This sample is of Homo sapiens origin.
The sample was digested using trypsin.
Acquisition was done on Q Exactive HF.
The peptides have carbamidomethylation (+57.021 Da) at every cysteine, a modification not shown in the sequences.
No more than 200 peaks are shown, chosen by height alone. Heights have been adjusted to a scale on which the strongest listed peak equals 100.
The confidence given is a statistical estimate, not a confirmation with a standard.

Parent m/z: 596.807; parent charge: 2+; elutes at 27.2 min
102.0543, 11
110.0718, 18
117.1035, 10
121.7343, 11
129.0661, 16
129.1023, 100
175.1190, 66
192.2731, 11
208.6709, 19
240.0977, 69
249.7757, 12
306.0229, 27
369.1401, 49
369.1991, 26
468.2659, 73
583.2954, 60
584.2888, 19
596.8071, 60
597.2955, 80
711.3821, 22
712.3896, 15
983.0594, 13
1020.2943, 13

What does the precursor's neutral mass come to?
1191.599 Da, the result of (m/z minus 1.00728) times 2.

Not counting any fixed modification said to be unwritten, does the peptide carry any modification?
Yes. Modification list: cyclisation to pyroglutamate on the N-terminus.

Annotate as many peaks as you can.
y_1+ (175.12), y_3+ (369.20), y_4+ (468.27), y_5+ (583.30), y_6+ (711.38), b_2+ (240.10), b_3+ (369.14), precursor++ (596.81), imm. E (102.05), imm. H (110.07), y_6+ M+1 (712.39)

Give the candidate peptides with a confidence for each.
[-17.0265]-QQELKDVGHR, firm, 99%

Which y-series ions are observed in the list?
y1, y3, y4, y5 and y6.

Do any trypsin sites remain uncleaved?
1, after K5.